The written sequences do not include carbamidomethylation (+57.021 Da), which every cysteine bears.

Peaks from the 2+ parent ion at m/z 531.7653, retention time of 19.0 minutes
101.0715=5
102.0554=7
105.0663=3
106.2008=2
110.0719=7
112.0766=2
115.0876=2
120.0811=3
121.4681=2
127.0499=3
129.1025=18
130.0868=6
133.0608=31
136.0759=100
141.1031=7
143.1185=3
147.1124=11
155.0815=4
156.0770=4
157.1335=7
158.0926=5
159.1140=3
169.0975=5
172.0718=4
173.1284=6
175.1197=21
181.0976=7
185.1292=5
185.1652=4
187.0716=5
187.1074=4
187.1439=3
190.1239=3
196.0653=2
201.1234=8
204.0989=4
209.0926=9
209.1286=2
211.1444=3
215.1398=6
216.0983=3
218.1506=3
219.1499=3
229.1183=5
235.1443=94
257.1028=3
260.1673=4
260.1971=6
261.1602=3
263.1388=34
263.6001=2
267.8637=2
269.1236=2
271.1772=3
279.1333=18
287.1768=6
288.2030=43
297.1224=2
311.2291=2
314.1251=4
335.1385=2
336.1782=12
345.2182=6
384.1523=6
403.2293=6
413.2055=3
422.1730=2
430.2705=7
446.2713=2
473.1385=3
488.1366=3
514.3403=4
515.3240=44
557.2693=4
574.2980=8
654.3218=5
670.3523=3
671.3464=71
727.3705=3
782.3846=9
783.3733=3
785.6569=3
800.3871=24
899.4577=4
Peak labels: y1 175.1197 | y2 288.2030 | y3 403.2293 | y5 574.2980 | y6 671.3464 | y6(2+) 336.1782 | y7 800.3871 | y8 899.4577 | b2 263.1388 | y1-17 158.0926 | y2-17 271.1772 | y5-17 557.2693 | y6-17 654.3218 | y7-18 782.3846 | a2 235.1443 | internal PG 155.0815 | internal GN 172.0718 | internal VE-28 201.1234 | internal VE 229.1183 | internal PGN 269.1236 | internal PGND 384.1523 | E immonium 102.0554 | Y immonium 136.0759
Top hit: YVEPGNDLR
Reliability: almost certain, 99%
Modified residues: none
Explained intensity: 59%
Backbone bonds with an ion: 7 of 8
Measured neutral mass: 1061.516 Da

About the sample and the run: Protein cleavage by trypsin. Spectra were acquired by HCD fragmentation; the instrument was Q Exactive HF.